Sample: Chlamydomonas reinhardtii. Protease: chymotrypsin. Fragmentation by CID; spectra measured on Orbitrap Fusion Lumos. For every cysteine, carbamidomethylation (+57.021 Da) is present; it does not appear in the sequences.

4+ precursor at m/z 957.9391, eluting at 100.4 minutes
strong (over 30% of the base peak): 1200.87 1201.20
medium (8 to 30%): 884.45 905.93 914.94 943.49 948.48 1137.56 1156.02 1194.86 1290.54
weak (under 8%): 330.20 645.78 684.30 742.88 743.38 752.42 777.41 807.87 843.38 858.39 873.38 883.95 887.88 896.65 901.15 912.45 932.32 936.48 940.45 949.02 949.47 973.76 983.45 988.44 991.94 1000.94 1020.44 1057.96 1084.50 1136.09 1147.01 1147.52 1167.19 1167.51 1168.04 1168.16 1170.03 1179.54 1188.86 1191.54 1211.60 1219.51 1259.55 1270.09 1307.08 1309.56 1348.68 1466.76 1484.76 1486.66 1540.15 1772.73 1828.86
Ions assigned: {"330.20": "y3+", "752.42": "y7+", "912.45": "y8+", "988.44": "b9+", "1211.60": "y11+", "1219.51": "b11+", "1290.54": "b12+", "1486.66": "b14+", "1828.86": "b18+"}
Putative IDs:
- QAQDLMDSVCAAPVGATLPECAACTPTTCPDPLTPL	90%
Monoisotopic mass: 3827.7185 Da
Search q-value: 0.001
Protein's organism: Chlamydomonas reinhardtii
Observed mass: 3827.727 Da
Residues the ladder does not order: Q1-V9, C10-A11, P13-V14, G15-L18, P19-T25, P26-T28, P30-L33, T34-L36